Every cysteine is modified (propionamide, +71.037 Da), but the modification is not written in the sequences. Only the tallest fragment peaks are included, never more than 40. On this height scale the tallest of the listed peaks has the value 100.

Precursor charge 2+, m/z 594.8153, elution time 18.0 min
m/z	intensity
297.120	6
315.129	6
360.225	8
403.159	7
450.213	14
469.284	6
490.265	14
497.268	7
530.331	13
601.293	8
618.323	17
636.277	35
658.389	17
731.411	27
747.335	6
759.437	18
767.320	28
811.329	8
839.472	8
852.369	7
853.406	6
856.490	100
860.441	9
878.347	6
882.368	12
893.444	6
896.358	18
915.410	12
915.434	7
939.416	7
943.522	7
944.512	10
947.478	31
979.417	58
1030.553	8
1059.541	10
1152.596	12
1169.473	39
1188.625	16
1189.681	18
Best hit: TGSSPTQGIVNK (almost certain)
Molecular formula: C49H85N15O19; Monoisotopic mass: 1187.6146 Da; Cleavages seen: 7 of 11; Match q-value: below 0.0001; Protein: C-Jun-amino-terminal kinase-interacting protein 3 (MAPK8IP3, Q9UPT6); Location: 362-373; Taxon: Homo sapiens; Measured neutral mass: 1187.616 Da; Order taken from the database: T1-G2, G8-I9, V10-K12
Marked peaks: b4-H2O = 315.129, y3 = 360.225, y5 = 530.331, y6 = 658.389, y7 = 759.437, y8 = 856.490, y9 = 943.522, y10 = 1030.553, p = 1188.625

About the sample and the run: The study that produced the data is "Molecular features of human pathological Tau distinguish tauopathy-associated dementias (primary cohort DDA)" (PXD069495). The sample comes from Homo sapiens. Conditions of this sample: material: cerebral cortex; clinical group: chronic traumatic encephalopathy; extract: sarkosyl-insoluble fraction. Enzymatic digestion was performed using trypsin. Instrument = timsTOF Pro.